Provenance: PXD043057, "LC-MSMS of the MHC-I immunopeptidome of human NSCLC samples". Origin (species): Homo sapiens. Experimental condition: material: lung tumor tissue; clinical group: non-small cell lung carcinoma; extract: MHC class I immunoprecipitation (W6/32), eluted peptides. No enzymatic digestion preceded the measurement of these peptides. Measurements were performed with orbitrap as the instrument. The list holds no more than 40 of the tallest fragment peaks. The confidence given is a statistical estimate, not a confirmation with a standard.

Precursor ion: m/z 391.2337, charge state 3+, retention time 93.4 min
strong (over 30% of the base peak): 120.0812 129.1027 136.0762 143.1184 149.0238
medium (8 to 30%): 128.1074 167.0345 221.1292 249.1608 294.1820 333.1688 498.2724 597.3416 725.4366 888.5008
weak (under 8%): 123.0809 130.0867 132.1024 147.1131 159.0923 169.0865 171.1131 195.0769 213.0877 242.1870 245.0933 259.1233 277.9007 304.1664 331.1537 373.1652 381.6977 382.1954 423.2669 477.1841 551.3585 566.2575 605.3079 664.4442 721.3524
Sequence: AVLYKVGFFK
P(correct): 99%
Chemical formula: C60H90N12O12
Theoretical neutral mass: 1170.6801 Da
Backbone bonds with an ion: 8 of 9
Protein: Integrin alpha-X (ITGAX, P20702)
Residues the ladder does not order: A1-V2
Annotation: 120.0812 F immonium; 129.1027 y1-H2O; 130.0867 y1-NH3; 136.0762 Y immonium; 143.1184 a2; 147.1131 y1; 171.1131 b2; 221.1292 y3++; 294.1820 y2; 304.1664 int(VGF); 498.2724 y4; 597.3416 y5; 725.4366 y6; 888.5008 y7